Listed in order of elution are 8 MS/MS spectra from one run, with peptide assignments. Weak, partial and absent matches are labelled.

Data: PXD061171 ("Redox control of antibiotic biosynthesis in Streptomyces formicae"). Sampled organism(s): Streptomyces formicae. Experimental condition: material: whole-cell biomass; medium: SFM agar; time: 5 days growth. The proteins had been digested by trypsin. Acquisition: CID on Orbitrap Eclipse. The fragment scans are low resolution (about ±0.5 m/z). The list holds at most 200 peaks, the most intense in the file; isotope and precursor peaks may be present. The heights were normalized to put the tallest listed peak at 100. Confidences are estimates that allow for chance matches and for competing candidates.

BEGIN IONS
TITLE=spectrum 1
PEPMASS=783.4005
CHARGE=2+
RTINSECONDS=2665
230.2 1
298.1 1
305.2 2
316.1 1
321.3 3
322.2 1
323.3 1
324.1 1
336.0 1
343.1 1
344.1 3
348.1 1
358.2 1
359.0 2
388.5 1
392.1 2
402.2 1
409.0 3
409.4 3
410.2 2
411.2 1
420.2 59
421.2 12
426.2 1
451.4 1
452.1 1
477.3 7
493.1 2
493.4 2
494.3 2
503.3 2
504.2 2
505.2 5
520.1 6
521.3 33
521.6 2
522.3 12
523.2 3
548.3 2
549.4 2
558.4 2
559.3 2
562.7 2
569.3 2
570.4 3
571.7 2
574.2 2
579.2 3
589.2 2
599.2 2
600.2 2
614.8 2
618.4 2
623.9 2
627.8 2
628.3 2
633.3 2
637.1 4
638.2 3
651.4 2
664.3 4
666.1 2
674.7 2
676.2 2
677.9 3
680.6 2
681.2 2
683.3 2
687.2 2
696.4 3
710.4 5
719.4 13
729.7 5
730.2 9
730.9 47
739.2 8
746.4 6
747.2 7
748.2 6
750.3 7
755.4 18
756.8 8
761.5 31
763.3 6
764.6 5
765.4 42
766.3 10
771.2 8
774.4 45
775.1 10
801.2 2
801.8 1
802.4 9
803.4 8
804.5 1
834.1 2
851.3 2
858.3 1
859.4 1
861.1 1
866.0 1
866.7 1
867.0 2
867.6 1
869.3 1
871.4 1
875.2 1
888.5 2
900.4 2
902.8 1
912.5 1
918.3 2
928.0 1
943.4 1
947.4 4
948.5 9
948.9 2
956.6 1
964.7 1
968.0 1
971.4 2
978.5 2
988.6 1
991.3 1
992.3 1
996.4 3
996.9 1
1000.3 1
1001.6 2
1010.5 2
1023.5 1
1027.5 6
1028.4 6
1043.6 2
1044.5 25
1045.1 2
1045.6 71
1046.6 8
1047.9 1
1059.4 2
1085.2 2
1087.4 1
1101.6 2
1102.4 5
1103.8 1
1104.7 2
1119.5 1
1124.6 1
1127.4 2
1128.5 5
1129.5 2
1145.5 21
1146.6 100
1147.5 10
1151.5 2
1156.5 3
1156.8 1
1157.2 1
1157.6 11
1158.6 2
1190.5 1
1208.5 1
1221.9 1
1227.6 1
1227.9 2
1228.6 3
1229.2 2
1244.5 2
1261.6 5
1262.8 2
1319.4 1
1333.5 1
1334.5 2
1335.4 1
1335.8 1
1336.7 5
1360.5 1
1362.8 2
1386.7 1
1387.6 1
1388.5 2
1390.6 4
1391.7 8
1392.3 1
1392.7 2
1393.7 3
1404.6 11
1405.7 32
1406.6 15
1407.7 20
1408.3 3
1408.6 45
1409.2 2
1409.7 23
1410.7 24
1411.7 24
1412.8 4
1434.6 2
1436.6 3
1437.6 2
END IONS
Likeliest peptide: [TMTpro]-DTPPSPQ[Deamidated]EAYR
Chance of being right: 55%
Could also be: [TMTpro]-DTPPSPQEAYR as its M+1 isotope (prob. 35%)
Protein: Putative membrane protein (KY5_6123c, A0A291QHF5)
Measured neutral mass: 1564.786 Da
Marked peaks (best match):
y8 948.5
y9 +P 1045.6
y10 +T 1146.6
b1 +[TMTpro]-D 420.2
b2 +T 521.3
b3 +P 618.4
b5 +PS 802.4
b8 +PQ[Deamidated]E 1157.6
b9 +A 1228.6
b10 +Y 1391.7
y6-H2O 746.4
y9-H2O 1027.5
y10-H2O 1128.5
b2-H2O 503.3
precursor-H2O++ 774.4
b1 M+1 421.2
y9 M+1 1046.6
y10-H2O M+1 1129.5
y10 M+1 1147.5
b8 M+1 1158.6

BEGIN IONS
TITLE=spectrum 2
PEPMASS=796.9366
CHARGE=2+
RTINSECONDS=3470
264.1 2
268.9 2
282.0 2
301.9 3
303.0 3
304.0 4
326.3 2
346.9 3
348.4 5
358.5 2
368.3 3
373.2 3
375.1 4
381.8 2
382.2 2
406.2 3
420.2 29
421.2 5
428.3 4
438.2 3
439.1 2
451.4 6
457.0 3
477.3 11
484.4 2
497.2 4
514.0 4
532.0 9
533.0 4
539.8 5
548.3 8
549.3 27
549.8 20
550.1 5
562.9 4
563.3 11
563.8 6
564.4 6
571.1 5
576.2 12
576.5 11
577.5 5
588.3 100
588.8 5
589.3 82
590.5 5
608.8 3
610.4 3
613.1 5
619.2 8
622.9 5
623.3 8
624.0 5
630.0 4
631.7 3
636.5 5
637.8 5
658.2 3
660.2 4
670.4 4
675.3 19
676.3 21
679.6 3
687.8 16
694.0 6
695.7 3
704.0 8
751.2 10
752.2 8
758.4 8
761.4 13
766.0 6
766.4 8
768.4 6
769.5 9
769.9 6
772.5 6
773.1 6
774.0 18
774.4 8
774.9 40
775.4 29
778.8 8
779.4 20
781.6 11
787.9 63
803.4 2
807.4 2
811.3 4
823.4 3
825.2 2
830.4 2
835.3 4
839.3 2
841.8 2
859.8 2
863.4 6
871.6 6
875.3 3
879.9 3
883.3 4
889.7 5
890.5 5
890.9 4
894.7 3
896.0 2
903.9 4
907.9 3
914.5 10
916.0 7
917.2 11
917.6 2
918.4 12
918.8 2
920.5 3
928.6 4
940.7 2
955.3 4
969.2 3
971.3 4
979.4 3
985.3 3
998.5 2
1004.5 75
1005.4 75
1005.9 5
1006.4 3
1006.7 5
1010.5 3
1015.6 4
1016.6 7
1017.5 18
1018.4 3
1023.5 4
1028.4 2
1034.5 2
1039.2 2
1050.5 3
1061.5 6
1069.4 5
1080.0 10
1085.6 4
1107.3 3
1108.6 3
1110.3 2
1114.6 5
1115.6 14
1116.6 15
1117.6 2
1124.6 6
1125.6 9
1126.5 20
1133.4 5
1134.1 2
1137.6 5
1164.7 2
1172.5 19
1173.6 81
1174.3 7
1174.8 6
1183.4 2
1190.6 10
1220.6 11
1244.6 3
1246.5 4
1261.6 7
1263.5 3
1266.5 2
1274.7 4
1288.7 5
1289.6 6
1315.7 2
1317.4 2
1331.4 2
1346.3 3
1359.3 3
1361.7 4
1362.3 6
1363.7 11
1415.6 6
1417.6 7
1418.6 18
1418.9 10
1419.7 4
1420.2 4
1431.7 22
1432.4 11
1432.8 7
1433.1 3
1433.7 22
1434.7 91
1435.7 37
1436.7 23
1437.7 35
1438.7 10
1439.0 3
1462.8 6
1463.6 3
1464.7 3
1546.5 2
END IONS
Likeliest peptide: [TMTpro]-DGVVTLDGQVER as its M+1 isotope
Chance of being right: 80%
Could also be: [TMTpro]-DGVVTLDGQ[Deamidated]VER (prob. 20%)
Measured neutral mass: 1591.859 Da (M+1 peak)
Marked peaks (best match):
y2 +ER 304.0
y5 +GQV 588.3
y9 1016.6
y10 +V 1115.6
b1 +[TMTpro]-D 420.2
b2 +G 477.3
b3 +V 576.2
b4 +V 675.3
b7 +TLD 1004.5
b8 +G 1061.5
b10 +QV 1288.7
b11 +E 1417.6
y9-H2O 998.5
y10-H2O++ 549.3
b5-H2O 758.4
a3 548.3
y11 or b9-NH3 1172.5
precursor-H2O++ 787.9
b1 M+1 421.2

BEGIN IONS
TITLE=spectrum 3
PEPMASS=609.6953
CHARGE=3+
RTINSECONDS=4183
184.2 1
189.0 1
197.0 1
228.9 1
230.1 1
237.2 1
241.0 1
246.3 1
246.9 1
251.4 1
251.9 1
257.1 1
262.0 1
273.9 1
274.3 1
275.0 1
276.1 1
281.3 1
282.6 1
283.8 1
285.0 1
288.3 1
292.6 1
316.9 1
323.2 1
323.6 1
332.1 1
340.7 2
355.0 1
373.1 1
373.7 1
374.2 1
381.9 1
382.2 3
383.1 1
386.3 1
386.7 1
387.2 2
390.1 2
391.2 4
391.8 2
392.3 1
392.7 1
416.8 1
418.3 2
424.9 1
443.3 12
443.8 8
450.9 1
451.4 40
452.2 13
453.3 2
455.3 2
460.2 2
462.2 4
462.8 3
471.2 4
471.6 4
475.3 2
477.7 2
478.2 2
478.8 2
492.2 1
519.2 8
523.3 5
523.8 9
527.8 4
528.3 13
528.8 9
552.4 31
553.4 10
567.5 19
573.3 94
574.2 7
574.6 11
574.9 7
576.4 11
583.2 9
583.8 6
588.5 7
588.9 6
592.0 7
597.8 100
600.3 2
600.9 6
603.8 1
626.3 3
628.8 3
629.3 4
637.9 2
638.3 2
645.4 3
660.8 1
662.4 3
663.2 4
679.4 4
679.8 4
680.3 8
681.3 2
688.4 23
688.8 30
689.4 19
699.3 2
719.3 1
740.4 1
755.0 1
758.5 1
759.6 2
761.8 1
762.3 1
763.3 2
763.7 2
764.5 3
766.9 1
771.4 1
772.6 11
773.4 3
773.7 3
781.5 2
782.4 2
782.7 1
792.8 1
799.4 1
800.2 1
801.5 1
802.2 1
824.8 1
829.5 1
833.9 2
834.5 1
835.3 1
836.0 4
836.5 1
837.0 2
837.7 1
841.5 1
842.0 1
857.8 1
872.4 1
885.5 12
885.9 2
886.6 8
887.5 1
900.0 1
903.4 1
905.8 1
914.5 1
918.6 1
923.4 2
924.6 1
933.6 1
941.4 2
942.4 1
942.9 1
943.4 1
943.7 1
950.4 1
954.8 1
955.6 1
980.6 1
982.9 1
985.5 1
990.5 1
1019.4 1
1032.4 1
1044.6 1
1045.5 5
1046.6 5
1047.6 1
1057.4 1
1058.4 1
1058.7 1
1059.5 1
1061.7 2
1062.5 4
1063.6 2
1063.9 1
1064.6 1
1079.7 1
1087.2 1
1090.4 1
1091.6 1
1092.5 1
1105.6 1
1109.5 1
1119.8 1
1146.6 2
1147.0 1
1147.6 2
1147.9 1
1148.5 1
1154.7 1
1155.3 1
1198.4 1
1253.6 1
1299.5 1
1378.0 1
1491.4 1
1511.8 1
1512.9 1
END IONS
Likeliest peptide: [TMTpro]-GLTPVLC[Carbamidomethyl]TQTK[TMTpro] as its M+1 isotope
Chance of being right: 99%
Could also be: nothing close
Monoisotopic mass: 1825.0629 Da
Bond coverage: 8 of 10
Measured neutral mass: 1826.064 Da (M+1 peak)
Order taken from the database: G1-L2, P4-V5
Marked peaks:
y1 +K[TMTpro] 451.4
y2 +T 552.4
y4 +TQ 781.5
y4++ 391.2
y5++ +C[Carbamidomethyl] 471.2
y6++ +L 528.3
y8++ +PV 626.3
b2 +[TMTpro]-GL 475.3
b3 +T 576.4
b5 +PV 772.6
b6 +L 885.5
b6++ 443.3
b7 +C[Carbamidomethyl] 1045.5
b7++ 523.8
b8++ +T 573.3
b10++ +QT 688.8
y3-H2O 662.4
y4-NH3 764.5
b10-H2O++ 679.4
y1 M+1 452.2
y2 M+1 553.4
b5 M+1 773.4

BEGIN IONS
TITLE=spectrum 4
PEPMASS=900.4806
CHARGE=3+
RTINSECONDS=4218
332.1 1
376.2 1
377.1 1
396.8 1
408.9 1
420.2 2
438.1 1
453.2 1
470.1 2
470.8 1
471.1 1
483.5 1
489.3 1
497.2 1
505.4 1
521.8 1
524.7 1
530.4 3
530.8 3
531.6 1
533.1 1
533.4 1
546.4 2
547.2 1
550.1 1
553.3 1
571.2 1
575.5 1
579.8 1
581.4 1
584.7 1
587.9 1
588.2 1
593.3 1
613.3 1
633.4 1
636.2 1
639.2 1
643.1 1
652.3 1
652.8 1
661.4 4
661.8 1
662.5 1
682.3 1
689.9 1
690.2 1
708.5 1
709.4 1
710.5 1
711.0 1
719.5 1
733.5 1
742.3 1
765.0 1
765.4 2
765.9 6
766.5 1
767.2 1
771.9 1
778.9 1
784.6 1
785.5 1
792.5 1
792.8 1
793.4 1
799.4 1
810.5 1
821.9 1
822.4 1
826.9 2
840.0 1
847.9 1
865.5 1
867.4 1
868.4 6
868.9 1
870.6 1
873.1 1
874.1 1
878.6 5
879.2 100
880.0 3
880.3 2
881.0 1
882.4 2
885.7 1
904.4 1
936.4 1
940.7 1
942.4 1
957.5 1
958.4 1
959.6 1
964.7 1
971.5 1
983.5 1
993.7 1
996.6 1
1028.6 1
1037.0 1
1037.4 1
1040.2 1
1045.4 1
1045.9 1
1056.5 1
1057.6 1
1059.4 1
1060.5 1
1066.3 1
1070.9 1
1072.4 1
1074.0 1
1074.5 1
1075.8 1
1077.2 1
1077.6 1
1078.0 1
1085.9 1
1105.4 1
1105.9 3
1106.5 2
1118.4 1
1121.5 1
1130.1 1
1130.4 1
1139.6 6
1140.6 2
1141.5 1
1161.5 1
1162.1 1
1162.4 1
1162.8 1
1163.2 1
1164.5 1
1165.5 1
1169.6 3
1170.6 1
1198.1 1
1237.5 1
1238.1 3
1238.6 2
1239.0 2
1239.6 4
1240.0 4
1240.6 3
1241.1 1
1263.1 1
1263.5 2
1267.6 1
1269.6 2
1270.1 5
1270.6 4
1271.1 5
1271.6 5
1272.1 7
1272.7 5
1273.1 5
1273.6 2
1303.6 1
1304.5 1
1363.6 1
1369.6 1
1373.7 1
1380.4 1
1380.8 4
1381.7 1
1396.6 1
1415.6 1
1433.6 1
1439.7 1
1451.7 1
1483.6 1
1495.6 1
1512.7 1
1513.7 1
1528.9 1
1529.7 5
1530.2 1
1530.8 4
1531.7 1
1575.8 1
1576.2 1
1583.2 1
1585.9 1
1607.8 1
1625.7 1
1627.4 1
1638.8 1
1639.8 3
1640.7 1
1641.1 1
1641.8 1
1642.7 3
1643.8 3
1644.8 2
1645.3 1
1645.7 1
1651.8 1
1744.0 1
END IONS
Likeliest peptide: [TMTpro]-ALGYTM[Oxidation]VLPEEDK[TMTpro]YSTTR as its M+1 isotope
Chance of being right: 85%
Could also be: nothing close
Monoisotopic mass: 2697.4181 Da
Bond coverage: 4 of 17
Protein: ATP-dependent zinc metalloprotease FtsH (ftsH, A0A291QCN8)
Measured neutral mass: 2698.420 Da (M+1 peak)
Order taken from the database: A1-L2, G3-V7, P9-D12, K13-R18
Marked peaks:
y6++ 530.4
y10 1529.7
y11 +L 1642.7
y16++ 1105.9
b8 1169.6
b12 1639.8
b8 M+1 1170.6
b12 M+1 1640.7
y11 M+1 1643.8

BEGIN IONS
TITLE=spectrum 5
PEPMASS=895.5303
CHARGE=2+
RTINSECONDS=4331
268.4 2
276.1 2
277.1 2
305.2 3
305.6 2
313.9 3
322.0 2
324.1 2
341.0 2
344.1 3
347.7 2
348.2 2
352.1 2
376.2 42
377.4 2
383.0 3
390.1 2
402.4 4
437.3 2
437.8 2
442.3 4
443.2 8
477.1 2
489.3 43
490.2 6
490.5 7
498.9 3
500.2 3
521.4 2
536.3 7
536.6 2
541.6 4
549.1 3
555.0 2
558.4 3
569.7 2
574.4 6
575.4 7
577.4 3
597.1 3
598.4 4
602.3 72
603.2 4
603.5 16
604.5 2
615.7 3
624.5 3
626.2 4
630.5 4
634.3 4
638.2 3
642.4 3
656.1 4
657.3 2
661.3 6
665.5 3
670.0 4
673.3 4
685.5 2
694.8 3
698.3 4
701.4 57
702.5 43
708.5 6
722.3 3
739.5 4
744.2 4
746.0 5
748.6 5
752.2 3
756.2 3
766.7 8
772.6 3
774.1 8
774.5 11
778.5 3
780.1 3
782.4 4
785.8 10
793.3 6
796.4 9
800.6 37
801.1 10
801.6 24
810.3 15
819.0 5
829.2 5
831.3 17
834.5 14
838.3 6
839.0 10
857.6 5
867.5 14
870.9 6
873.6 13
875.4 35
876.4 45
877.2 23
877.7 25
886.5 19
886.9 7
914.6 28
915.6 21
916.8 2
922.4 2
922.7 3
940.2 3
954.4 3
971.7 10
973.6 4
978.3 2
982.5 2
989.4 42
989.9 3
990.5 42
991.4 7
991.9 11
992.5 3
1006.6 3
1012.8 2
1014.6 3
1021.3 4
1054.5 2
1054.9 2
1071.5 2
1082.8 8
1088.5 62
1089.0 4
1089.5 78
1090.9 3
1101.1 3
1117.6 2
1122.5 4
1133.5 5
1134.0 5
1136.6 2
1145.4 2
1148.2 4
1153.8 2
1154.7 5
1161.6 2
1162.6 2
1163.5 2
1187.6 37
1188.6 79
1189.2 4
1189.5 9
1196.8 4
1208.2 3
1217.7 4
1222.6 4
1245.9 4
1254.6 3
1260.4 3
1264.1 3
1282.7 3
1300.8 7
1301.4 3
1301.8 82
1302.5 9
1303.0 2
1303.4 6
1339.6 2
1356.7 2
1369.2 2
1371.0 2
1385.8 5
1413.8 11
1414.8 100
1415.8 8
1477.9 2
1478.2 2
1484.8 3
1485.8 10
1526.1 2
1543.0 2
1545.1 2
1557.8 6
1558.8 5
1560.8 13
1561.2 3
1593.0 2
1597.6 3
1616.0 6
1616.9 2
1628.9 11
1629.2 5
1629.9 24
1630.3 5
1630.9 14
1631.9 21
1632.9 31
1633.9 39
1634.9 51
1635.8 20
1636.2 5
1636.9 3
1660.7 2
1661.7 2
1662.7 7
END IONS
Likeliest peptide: [TMTpro]-ALLVVNPAATTTSAR as its M+1 isotope
Chance of being right: 95%
Could also be: nothing close
Monoisotopic mass: 1788.0430 Da
Bond coverage: 6 of 14
Measured neutral mass: 1789.046 Da (M+1 peak)
Order taken from the database: P7-R15
Marked peaks:
y9 875.4
y10 +N 989.4
y11 +V 1088.5
y12 +V 1187.6
y14 +LL 1413.8
b1 +[TMTpro]-A 376.2
b2 +L 489.3
b3 +L 602.3
b4 +V 701.4
b5 +V 800.6
b6 +N 914.6
y13-H2O 1282.7
a1 348.2
a3 574.4
b1 M+1 377.4
b2 M+1 490.2
b3 M+1 603.2

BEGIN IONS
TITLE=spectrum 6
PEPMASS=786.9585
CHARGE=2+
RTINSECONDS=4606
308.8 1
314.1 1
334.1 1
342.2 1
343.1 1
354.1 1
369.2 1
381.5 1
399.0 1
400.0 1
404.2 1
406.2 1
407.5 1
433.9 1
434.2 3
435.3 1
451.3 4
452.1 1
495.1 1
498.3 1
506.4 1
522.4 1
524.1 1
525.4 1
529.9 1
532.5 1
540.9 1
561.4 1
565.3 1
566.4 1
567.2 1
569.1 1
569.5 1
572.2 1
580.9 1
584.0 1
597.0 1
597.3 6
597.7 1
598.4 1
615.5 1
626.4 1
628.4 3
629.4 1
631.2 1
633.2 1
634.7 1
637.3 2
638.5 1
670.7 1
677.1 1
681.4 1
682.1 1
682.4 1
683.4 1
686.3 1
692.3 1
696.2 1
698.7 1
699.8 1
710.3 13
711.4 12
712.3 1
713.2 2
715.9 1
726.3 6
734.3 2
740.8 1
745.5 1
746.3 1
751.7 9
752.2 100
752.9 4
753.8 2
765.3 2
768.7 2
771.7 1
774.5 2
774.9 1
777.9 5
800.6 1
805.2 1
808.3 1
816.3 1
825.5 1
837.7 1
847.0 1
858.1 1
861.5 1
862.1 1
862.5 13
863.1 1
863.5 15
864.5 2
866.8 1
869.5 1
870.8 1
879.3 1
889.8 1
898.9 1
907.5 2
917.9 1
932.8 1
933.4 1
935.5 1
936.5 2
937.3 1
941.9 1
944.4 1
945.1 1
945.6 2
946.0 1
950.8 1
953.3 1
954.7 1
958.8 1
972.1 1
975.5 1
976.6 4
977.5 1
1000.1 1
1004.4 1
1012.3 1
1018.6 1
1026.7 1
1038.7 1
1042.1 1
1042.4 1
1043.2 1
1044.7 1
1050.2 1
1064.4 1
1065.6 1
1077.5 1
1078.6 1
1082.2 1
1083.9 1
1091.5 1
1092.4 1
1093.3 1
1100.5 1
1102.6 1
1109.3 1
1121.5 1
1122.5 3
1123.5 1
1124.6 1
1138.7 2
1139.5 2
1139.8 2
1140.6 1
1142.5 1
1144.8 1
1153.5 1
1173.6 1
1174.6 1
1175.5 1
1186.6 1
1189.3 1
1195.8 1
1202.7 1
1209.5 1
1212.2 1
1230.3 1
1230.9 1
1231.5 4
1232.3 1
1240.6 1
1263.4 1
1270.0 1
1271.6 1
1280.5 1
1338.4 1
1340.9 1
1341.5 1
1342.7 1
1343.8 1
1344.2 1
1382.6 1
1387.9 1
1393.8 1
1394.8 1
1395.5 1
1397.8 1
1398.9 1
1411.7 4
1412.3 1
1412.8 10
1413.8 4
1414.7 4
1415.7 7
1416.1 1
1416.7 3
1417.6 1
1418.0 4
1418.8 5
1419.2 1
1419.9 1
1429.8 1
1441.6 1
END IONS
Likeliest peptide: [TMTpro]-EYLPGAWK[TMTpro] as its M+1 isotope
Chance of being right: 90%
Could also be: nothing close
Monoisotopic mass: 1570.9005 Da
Bond coverage: 6 of 7
Protein: Extracellular solute-binding protein, family 1 (KY5_7383, A0A291QL28)
Measured neutral mass: 1571.902 Da (M+1 peak)
Order taken from the database: P4-G5
Marked peaks:
y1 +K[TMTpro] 451.3
y2 +W 637.3
y5 +PGA 862.5
y7 +YL 1138.7
b1 +[TMTpro]-E 434.2
b2 +Y 597.3
b3 +L 710.3
b5 +PG 864.5
b1 M+1 435.3
y1 M+1 452.1
y2 M+1 638.5
y7 M+1 1139.5

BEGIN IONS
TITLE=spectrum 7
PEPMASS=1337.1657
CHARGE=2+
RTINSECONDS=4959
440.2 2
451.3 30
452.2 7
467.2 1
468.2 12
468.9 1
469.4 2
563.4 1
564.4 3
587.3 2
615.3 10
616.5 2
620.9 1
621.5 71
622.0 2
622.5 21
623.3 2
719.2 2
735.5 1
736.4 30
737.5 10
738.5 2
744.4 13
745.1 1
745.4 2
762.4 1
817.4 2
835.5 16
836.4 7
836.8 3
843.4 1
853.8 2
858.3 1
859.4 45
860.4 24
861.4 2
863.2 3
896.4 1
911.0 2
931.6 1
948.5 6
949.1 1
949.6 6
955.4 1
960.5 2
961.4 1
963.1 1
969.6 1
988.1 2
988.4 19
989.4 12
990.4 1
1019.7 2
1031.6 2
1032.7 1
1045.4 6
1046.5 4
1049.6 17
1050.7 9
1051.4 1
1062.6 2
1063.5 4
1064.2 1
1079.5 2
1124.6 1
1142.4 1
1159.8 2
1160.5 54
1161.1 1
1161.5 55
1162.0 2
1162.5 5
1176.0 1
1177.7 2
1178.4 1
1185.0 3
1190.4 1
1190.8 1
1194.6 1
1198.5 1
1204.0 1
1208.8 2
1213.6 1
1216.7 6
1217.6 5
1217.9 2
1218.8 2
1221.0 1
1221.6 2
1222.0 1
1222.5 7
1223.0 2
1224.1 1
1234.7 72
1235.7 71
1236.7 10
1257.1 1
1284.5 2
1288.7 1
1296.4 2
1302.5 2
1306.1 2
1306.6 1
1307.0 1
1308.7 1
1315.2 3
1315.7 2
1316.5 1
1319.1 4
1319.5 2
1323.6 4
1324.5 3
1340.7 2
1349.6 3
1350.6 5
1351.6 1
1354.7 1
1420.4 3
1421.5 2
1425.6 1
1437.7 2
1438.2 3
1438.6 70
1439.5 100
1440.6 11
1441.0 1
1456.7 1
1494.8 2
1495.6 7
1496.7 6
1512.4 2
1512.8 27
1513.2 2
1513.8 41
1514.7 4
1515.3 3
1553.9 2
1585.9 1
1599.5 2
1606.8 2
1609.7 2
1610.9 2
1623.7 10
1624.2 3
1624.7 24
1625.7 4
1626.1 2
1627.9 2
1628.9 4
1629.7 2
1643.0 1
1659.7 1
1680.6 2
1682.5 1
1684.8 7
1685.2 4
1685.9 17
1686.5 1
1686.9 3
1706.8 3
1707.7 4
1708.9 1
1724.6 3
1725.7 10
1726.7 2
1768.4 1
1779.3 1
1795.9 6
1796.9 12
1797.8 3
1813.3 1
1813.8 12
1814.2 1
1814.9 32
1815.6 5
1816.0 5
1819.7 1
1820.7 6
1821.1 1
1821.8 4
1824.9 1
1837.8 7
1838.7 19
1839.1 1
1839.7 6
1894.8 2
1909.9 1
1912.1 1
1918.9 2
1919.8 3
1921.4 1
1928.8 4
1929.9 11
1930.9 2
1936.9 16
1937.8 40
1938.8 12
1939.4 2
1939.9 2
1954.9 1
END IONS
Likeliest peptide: [TMTpro]-YFEDEGDYDGQTLVDGIK[TMTpro] as its M+1 isotope
Chance of being right: 98%
Could also be: nothing close
Monoisotopic mass: 2671.3150 Da
Bond coverage: 17 of 17
Protein: Choline dehydrogenase (KY5_4921, A0A291QE08)
Measured neutral mass: 2672.317 Da (M+1 peak)
Order taken from the database: none
Marked peaks:
y1 +K[TMTpro] 451.3
y2 +I 564.4
y3 +G 621.5
y4 +D 736.4
y5 +V 835.5
y6 +L 948.5
y7 +T 1049.6
y8 +Q 1177.7
y9 +G 1234.7
y11 +YD 1512.8
y12 +D 1627.9
y13 +G 1684.8
y14 +E 1813.8
y15 +D 1928.8
b1 +[TMTpro]-Y 468.2
b2 +F 615.3
b3 +E 744.4
b4 +D 859.4
b5 +E 988.4
b6 +G 1045.4
b7 +D 1160.5
b8 +Y 1323.6
b9 +D 1438.6
b10 +G 1495.6
b11 +Q 1623.7
b12 +T 1724.6
b13 +L 1837.8
b14 +V 1936.9
y7-H2O 1031.6
y9-H2O 1216.7
y14-H2O 1795.9
y14-NH3 1796.9
b12-H2O 1706.8
b12-NH3 1707.7
b13-NH3 1820.7
b14-H2O 1918.9
a1 440.2
a5 960.5
y1 M+1 452.2
y4 M+1 737.5
y5 M+1 836.4
b4 M+1 860.4
b5 M+1 989.4
y7-H2O M+1 1032.7
b6 M+1 1046.5
y7 M+1 1050.7
y9-H2O M+1 1217.6
b8 M+1 1324.5
b10 M+1 1496.7
b12-NH3 M+1 1708.9
y14-NH3 M+1 1797.8

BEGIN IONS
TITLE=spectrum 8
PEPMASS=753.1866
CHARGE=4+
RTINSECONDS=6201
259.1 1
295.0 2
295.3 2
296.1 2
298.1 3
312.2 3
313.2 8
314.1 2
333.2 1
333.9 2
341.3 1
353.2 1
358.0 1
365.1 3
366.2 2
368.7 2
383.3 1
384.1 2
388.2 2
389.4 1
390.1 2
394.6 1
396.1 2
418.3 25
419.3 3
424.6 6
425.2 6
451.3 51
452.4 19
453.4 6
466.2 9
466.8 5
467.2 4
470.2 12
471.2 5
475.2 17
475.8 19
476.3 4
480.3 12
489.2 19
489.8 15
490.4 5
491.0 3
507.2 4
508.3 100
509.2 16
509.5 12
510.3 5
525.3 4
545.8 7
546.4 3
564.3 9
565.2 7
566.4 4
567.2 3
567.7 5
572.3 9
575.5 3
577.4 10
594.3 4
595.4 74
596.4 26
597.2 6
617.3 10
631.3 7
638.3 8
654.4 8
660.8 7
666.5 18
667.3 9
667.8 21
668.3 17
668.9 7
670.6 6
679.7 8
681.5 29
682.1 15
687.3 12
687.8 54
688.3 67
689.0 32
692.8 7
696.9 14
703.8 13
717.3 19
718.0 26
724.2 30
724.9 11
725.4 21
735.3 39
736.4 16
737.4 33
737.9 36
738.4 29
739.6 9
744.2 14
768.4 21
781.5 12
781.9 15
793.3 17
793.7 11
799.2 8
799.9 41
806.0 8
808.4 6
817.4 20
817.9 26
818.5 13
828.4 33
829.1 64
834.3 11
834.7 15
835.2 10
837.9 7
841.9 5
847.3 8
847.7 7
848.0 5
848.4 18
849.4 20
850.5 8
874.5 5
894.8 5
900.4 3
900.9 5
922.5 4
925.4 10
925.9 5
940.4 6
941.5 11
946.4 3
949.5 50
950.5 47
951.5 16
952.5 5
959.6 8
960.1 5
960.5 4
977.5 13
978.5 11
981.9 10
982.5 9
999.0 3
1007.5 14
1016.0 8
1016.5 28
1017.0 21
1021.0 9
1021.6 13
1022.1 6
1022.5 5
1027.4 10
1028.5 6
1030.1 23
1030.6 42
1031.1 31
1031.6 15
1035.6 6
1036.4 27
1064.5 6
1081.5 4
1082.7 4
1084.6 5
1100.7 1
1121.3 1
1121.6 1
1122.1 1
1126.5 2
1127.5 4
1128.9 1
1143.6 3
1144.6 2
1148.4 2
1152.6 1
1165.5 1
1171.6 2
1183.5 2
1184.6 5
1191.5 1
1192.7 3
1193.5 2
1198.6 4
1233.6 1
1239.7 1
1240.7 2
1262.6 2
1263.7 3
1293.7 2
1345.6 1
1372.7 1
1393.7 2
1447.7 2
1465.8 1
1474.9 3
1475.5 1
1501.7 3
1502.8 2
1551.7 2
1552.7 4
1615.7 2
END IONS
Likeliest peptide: [TMTpro]-LPGYLTPSQLVSLDELPLTASGK[TMTpro] as its M+2 isotope
Chance of being right: 99%
Could also be: nothing close
Monoisotopic mass: 3006.7138 Da
Bond coverage: 14 of 22
Protein: Siderophore biosynthesis non-ribosomal peptide synthetase modules, Bacillibactin synthetase component F (KY5_0303c, A0A291Q0R2)
Measured neutral mass: 3008.717 Da (M+2 peak)
Order taken from the database: P2-G3, P7-L10, D14-L16, P17-T19
Marked peaks:
y1 +K[TMTpro] 451.3
y2 +G 508.3
y3 +S 595.4
y4 +A 666.5
y7 +PLT 977.5
y10++ +DEL 667.8
y11++ +L 724.9
y12++ +S 768.4
y13++ +V 817.9
y17++ 1030.6
b1 +[TMTpro]-L 418.3
b3 +PG 572.3
b4 +Y 735.3
b5 +L 848.4
b6 +T 949.5
b11++ 737.9
b4-H2O 717.3
b13-H2O++ 828.4
b15++ or y7-H2O 959.6
b1 M+1 419.3
y1 M+1 452.4
y2 M+1 509.2
y3 M+1 596.4
y4 M+1 667.3
b4 M+1 736.4